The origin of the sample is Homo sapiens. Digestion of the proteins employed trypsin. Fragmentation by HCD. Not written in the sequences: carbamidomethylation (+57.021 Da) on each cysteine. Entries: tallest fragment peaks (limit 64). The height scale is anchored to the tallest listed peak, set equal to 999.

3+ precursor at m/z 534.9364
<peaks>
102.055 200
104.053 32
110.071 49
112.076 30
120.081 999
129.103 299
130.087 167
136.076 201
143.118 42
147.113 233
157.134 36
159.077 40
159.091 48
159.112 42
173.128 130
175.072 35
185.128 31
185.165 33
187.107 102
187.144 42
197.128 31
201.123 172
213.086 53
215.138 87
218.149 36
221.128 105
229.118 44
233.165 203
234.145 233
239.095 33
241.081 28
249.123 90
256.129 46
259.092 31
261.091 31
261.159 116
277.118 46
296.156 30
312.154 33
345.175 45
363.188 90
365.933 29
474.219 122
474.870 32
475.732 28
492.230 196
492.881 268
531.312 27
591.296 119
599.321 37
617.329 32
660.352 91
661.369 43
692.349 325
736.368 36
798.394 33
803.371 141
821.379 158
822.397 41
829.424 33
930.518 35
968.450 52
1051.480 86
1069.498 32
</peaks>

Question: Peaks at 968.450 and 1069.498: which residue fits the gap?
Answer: Delta = 101.048; match: threonine (T) (residue mass 101.048).

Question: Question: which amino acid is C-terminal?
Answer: K, that is, lysine.

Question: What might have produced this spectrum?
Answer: LFSSVTFETVEESK (very high)

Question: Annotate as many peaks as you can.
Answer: 147.113 = y1; 234.145 = y2; 363.188 = y3; 492.230 = y4; 591.296 = y5; 296.156 = y5^2+; 692.349 = y6; 821.379 = y7; 968.450 = y8; 1069.498 = y9; 261.159 = b2; 129.103 = y1-H2O; 130.087 = y1-NH3; 345.175 = y3-H2O; 474.219 = y4-H2O; 803.371 = y7-H2O; 475.732 = y8-H2O^2+; 1051.480 = y9-H2O; 617.329 = b6-H2O; 233.165 = a2; 159.112 = int SV-CO; 173.128 = int VT-CO; 175.072 = int SS; 187.107 = int SV; 201.123 = int VT; 221.128 = int TF-CO; 229.118 = int VE; 241.081 = int EE-H2O; 249.123 = int TF; 259.092 = int EE; 277.118 = int FE; 102.055 = imm. E; 120.081 = imm. F

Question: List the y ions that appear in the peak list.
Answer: y1, y2, y3, y4, y5, y6, y7, y8 and y9.

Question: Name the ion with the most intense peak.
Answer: m/z 120.081 is labelled imm. F, which refers to the immonium ion of phenylalanine.

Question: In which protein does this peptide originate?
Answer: Exportin-5 (XPO5, Q9HAV4), residues 577 to 590.